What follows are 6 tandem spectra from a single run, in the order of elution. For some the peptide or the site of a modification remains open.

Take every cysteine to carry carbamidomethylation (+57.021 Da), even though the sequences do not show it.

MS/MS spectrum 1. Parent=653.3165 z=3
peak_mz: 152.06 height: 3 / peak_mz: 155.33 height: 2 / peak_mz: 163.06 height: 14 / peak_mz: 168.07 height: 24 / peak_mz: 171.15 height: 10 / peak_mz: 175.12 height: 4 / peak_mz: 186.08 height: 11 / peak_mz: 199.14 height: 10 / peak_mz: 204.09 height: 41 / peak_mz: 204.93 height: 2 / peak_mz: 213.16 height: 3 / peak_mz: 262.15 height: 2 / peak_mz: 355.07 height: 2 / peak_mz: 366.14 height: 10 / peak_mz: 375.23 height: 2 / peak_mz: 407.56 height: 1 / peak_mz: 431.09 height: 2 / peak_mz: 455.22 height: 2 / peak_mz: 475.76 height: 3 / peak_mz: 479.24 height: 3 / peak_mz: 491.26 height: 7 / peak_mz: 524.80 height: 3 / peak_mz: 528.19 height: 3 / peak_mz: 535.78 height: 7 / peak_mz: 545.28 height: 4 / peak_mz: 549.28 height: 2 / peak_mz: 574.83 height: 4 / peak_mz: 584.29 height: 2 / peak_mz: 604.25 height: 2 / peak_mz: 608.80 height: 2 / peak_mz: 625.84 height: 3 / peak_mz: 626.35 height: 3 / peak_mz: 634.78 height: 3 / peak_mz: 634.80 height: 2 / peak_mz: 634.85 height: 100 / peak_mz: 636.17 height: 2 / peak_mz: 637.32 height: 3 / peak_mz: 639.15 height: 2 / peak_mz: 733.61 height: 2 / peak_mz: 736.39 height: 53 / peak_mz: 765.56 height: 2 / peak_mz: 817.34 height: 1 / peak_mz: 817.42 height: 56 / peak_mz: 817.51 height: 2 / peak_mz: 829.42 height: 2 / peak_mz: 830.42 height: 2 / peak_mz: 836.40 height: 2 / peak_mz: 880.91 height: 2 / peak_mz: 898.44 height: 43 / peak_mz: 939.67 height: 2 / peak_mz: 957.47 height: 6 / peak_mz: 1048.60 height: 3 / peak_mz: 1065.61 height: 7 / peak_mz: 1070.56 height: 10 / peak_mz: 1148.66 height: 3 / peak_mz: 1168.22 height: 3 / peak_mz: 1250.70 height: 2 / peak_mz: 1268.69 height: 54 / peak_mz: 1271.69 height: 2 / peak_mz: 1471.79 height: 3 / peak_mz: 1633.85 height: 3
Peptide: VVLGAHN[Glycan:HexNAc2Hex3]LSR [good, 90%]
Elemental formula: C80H136N18O38 | Error: +0.7 ppm | Bond coverage: 4 of 9 | Observed mass: 1956.928 Da
Fragment annotation: y1 (175.12), y2 (262.15), y3 (375.23), b2 (199.14), y7-H2O (736.39), a2 (171.15), ox HexNAc-2H2O (168.07), ox HexNAc-H2O (186.08), ox HexNAc (204.09), ox HexHexNAc (366.14), Y2+++ (491.26), ox Hex2HexNAc (528.19), Y3+++ (545.28), Y1++ (634.85), Y3++ (817.42), Y4++ (898.44), Y0 (1065.61), Y1 (1268.69), internal-VL (213.16)

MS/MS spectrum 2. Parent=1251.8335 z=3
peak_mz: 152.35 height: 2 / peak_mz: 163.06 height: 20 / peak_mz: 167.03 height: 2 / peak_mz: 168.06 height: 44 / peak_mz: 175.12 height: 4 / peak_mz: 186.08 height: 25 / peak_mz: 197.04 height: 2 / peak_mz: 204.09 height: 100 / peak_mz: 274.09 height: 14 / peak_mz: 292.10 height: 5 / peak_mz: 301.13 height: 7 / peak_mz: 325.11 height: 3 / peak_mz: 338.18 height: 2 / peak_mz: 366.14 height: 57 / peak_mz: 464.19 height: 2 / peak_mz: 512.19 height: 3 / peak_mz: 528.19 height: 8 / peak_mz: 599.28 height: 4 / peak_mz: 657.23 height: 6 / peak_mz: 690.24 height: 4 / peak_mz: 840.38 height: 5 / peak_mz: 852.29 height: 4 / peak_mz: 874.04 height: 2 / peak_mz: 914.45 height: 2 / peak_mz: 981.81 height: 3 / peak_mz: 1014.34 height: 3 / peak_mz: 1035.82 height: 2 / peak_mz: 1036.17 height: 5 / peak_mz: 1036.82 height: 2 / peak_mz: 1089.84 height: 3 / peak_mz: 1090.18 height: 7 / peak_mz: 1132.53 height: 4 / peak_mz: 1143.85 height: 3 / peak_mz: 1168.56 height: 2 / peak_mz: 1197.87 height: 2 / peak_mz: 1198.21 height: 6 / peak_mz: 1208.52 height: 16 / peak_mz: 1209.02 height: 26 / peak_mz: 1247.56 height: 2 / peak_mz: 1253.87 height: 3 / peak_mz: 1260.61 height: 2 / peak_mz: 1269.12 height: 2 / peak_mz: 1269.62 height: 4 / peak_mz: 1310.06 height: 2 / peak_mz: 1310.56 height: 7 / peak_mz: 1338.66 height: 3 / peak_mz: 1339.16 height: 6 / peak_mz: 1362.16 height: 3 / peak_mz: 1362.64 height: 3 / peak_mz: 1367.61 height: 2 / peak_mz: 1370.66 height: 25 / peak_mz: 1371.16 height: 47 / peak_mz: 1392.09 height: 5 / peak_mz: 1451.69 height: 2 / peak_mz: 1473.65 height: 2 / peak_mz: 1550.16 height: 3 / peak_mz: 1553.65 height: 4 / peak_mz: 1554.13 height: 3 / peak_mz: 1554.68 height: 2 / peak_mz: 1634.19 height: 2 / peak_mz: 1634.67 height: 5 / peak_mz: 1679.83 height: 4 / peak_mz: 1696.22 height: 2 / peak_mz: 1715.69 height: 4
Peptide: YHYNGSLMDGTLFDSSYSR carrying about 1541 Da of N-glycan of unsettled composition [good, 90%]
Observed mass: 3752.479 Da
Fragment annotation: y1 (175.12), y5 (599.28), y10 (1132.53), y11 (1247.56), b2 (301.13), b3 (464.19), y13-H2O (1473.65), ox HexNAc-2H2O (168.06), ox HexNAc-H2O (186.08), ox HexNAc (204.09), ox HexHexNAc (366.14), ox Hex2HexNAc (528.19), Y1++ (1208.52), Y2++ (1310.06), Y1++ 13C (1209.02)

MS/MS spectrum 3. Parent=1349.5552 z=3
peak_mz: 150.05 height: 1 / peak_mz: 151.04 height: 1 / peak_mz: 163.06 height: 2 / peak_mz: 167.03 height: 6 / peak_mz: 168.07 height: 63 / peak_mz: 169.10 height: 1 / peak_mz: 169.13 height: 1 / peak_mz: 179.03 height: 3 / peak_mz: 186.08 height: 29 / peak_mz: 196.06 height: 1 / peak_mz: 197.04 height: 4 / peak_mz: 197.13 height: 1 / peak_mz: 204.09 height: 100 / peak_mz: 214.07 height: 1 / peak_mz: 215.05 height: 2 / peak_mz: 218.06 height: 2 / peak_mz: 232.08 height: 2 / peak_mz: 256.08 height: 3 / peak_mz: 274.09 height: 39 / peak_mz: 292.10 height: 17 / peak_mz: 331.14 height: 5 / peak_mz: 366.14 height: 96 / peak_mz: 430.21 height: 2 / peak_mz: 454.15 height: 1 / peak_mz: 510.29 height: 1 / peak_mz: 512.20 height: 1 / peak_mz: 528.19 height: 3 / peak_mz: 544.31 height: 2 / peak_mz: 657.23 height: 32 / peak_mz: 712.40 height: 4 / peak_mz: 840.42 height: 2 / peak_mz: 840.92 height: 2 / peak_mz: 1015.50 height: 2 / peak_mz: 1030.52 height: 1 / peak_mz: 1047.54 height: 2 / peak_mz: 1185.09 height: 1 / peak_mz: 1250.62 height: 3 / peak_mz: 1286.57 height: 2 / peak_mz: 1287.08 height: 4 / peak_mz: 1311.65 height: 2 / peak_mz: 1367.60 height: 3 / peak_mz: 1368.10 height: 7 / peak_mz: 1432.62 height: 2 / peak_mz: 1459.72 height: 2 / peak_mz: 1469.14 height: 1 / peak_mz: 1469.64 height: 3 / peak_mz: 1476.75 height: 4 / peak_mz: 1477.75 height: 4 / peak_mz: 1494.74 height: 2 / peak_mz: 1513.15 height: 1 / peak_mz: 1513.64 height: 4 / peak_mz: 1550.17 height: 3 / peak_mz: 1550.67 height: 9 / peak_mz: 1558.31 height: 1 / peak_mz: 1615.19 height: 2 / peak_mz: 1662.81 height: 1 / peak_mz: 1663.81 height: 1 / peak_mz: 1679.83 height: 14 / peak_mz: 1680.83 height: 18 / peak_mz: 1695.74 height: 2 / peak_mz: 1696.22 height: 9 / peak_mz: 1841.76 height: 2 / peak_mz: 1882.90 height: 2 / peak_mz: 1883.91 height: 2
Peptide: CGLVPVLAENYNK carrying about 2570 Da of N-glycan of unsettled composition [good, 90%]
Observed mass: 4045.644 Da
Fragment annotation: y9 (1047.54), b2 (218.06), b3 (331.14), b4 (430.21), y9-NH3 (1030.52), ox HexNAc-2H2O (168.07), ox HexNAc-H2O (186.08), ox HexNAc (204.09), ox NeuAc-H2O (274.09), ox NeuAc (292.10), ox HexHexNAc (366.14), ox Hex2HexNAc (528.19), ox HexHexNAcNeuAc (657.23), Y1++ (840.42), Y0 (1476.75), Y1 (1679.83), Y2 (1882.90), internal-VP-CO (169.13), internal-VP (197.13), internal-PVLAE (510.29), Y1++ 13C (840.92), Y0 13C (1477.75), Y1 13C (1680.83), Y2 13C (1883.91)

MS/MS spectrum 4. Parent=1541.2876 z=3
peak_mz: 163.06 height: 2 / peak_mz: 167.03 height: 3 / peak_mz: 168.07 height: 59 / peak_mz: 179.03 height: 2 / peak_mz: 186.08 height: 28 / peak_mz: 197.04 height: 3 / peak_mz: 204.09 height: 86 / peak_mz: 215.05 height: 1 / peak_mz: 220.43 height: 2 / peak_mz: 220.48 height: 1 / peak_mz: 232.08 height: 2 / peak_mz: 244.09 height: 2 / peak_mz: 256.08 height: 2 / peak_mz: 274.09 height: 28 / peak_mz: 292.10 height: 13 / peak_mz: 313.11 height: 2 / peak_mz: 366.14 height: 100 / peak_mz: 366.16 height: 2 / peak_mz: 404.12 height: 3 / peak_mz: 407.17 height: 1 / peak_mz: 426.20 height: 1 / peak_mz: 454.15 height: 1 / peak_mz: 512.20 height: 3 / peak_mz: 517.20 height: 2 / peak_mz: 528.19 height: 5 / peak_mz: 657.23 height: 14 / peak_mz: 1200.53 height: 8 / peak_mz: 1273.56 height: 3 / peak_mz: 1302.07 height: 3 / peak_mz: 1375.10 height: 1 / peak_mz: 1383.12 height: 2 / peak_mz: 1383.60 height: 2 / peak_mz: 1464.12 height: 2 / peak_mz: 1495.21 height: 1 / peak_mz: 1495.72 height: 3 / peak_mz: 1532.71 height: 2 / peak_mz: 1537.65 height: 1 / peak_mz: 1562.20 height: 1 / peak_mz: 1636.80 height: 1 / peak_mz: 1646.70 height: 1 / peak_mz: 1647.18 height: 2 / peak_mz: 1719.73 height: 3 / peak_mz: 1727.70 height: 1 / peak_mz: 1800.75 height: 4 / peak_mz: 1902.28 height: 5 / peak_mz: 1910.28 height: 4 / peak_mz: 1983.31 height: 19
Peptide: unknown
Observed mass: 4620.841 Da

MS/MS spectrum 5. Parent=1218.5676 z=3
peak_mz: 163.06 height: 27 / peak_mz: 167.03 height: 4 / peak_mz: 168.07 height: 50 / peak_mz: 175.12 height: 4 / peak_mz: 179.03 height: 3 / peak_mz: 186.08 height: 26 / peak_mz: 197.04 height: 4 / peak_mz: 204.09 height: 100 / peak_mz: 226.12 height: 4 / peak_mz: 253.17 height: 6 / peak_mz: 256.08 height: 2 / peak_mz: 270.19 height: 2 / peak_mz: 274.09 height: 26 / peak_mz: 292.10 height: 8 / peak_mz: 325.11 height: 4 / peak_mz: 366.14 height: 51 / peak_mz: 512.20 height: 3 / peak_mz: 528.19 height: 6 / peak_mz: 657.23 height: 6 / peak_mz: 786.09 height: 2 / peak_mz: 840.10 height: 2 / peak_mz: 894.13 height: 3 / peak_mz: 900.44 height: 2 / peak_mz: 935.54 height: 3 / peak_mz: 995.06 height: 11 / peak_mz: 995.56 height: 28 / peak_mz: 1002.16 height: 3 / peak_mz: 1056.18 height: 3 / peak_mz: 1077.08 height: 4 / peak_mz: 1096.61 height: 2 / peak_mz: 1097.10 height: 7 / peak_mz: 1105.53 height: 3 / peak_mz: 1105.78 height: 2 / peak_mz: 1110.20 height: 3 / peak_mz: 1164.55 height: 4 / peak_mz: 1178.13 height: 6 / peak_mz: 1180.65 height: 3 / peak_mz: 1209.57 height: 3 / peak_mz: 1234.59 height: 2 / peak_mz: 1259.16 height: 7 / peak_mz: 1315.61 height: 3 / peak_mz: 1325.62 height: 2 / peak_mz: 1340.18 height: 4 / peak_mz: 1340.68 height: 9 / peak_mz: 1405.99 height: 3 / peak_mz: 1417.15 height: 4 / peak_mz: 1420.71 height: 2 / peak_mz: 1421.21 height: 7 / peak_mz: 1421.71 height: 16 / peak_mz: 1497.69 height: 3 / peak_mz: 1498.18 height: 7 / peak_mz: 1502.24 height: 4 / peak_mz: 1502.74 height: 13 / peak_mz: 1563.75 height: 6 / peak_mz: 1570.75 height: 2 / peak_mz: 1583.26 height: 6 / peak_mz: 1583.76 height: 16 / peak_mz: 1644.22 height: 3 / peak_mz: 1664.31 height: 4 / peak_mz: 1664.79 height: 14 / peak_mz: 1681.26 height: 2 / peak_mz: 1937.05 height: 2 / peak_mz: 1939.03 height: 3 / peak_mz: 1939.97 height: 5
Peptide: unknown
Observed mass: 3652.681 Da

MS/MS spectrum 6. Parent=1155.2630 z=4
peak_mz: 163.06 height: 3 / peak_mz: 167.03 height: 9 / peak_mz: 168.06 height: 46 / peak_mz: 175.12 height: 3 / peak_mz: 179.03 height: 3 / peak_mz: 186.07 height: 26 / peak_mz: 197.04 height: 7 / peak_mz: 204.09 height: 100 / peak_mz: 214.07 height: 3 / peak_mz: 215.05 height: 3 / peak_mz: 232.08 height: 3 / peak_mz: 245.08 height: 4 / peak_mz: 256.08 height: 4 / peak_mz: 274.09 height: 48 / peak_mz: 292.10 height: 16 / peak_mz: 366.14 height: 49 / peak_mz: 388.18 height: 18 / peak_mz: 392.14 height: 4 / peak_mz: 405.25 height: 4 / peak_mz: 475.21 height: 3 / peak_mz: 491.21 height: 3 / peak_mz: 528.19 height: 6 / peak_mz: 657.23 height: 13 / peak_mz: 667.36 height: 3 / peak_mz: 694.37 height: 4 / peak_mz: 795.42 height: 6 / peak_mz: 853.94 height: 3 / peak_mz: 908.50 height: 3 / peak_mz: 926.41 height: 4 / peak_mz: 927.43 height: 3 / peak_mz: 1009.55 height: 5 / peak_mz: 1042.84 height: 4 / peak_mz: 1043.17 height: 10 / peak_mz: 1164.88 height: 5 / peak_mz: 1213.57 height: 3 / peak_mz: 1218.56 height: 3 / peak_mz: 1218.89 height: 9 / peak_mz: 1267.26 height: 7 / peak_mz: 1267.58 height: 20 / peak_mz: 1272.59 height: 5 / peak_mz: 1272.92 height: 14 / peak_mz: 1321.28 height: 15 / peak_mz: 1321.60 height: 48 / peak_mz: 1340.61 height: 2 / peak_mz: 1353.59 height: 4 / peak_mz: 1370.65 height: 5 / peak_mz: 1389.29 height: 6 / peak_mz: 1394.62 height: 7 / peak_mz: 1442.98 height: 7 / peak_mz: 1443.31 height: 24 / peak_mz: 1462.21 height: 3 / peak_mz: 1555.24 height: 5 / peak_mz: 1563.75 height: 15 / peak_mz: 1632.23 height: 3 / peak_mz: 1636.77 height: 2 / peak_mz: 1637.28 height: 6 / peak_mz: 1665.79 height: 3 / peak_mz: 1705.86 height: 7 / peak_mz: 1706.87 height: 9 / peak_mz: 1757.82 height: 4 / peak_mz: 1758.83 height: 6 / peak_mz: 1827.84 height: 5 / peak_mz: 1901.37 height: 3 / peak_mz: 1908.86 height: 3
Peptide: EDFVLTAAHCWGSNIN[Glycan:HexNAc3Hex4Fuc1NeuAc1]VTLGAHNIQR [good, 90%]
Elemental formula: C192H301N43O86S | Error: +0.1 ppm | Bond coverage: 8 of 25 | Observed mass: 4617.023 Da
Fragment annotation: y1 (175.12), y5 (667.36), y7 (795.42), y8 (908.50), y9 (1009.55), b2 (245.08), b3 (392.14), b4 (491.21), ox HexNAc-2H2O (168.06), ox HexNAc-H2O (186.07), ox HexNAc (204.09), ox NeuAc-H2O (274.09), ox NeuAc (292.10), ox HexHexNAc (366.14), ox Hex2HexNAc (528.19), ox HexHexNAcNeuAc (657.23), Y1+++ (1042.84), Y4+++ (1218.56), Y0++ (1462.21), Y1++ (1563.75), Y1+Fuc++ (1636.77), Y1+++ 13C (1043.17), Y4+++ 13C (1218.89), Y1+Fuc++ 13C (1637.28)

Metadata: enzyme=trypsin. These are HCD spectra.